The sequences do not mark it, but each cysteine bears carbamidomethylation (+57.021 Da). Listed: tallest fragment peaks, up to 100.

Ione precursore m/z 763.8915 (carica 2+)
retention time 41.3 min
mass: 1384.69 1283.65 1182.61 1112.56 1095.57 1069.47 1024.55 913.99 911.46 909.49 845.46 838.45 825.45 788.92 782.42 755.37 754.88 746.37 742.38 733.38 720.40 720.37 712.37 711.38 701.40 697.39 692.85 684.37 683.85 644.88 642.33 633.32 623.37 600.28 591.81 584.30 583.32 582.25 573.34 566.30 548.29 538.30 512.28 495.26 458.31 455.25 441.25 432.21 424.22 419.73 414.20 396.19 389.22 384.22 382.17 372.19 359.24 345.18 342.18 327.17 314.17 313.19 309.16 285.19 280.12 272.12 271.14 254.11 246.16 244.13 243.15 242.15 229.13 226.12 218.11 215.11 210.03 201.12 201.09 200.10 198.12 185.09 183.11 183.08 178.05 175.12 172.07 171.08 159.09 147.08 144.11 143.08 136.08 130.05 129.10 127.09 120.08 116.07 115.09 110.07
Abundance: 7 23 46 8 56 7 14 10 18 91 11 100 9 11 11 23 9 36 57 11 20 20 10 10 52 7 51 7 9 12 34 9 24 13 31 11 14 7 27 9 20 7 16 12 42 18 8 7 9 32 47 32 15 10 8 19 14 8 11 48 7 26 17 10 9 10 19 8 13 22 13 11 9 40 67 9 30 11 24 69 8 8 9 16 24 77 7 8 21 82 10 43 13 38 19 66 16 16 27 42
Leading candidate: (+43.01)-VTTSWAHQDVLAR
ID confidence: 90%
Not ruled out: nothing close
Formula: C66H103N21O21; Error: +3.1 ppm; Explained intensity: 49%; Bonds covered: 12 of 12; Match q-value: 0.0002; Taxon: Candidatus Nitrospira; Precursor neutral mass: 1525.768 Da
Fragment annotation: imm H (110.07); a1 (115.09); b1 (143.08); imm W (159.09); y1 (175.12); b2-H2O (226.12); y2-NH3 (229.13); b2 (244.13); y2 (246.16); b3-H2O (327.17); b3 (345.18); y3 (359.24); b4-H2O (414.20); y7++ (419.73); b4 (432.21); y8++ (455.25); y4 (458.31); y9++ (548.29); y5 (573.34); y10++ (591.81); b5-H2O (600.28); y11-H2O++ (633.32); y11++ (642.33); y12-H2O++ (683.85); y6-NH3 (684.37); y12++ (692.85); y6 (701.40); precursor-H2O++ (754.88); precursor-NH3++ (755.37); y7 (838.45); y8 (909.49); b9 (1069.47); y9 (1095.57); y10 (1182.61); y11 (1283.65); y12 (1384.69)

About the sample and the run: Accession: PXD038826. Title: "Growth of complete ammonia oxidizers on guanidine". Source organism: Candidatus Nitrospira inopinata. Cells lysed in urea/thiourea, reduced with DTT, alkylated with iodoacetamide, trypsin digested, desalted on C18 ZipTips; nanoLC-MS on Q Exactive HF, Orbitrap MS 350-1550 m/z at 120,000 resolution. Cleavage enzyme: trypsin. For these measurements the instrument was Q Exactive HF and fragmentation was done by HCD.